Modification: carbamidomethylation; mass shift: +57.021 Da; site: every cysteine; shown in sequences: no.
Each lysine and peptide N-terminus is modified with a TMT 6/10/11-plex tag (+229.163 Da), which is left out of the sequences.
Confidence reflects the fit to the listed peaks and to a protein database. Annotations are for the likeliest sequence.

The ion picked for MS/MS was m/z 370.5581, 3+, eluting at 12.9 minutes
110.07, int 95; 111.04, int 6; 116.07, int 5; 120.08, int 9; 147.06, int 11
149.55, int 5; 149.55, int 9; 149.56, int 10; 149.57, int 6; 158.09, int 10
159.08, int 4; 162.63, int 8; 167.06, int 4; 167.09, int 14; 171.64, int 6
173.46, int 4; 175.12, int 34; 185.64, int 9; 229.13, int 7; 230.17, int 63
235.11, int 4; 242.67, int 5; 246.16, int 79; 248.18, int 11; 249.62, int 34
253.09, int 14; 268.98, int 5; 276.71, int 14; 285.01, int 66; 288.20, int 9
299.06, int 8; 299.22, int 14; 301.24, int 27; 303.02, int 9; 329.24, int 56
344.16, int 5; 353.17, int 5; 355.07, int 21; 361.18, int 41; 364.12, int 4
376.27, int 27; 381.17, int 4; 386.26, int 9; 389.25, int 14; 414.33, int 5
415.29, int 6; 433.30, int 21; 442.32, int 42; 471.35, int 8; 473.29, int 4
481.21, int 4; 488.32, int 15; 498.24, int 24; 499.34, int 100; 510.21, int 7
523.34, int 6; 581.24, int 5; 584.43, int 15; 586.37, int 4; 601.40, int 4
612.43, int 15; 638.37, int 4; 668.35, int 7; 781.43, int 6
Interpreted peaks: 110.07 -> H immonium, 158.09 -> y1-17, 175.12 -> y1, 229.13 -> y2-17, 230.17 -> tag ion, 246.16 -> y2, 249.62 -> y4^2, 253.09 -> internal-HD, 301.24 -> a1, 329.24 -> b1, 344.16 -> y3-17, 361.18 -> y3, 414.33 -> a2, 442.32 -> b2, 471.35 -> a3, 481.21 -> y4-17, 498.24 -> y4, 499.34 -> b3, 584.43 -> a4, 612.43 -> b4, 668.35 -> y6, 781.43 -> y7
Best hit: VLGIHDAR, 0.99
Error: -2.8 ppm
Explained intensity: 63%
Cleavages seen: 7 of 7
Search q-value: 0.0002
From protein: rRNA biogenesis protein RRP5 (CTHT_0026810, G0S6T5)
Protein positions: 980-987
Taxon: Chaetomium thermophilum
Order taken from the database: none

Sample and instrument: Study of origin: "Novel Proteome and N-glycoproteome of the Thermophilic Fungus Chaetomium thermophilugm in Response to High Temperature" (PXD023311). The biological material was derived from Thermochaetoides thermophila. Recorded for this sample: strain: CGMCC 3.17990; material: mycelium; medium: CCM medium; time: 3 days growth; temperature: 30, 50 and 55 °C mixed in one TMT set; fraction: 10. Proteins were cut into peptides with trypsin. The instrument in this experiment was Q Exactive Plus; ions were fragmented by HCD.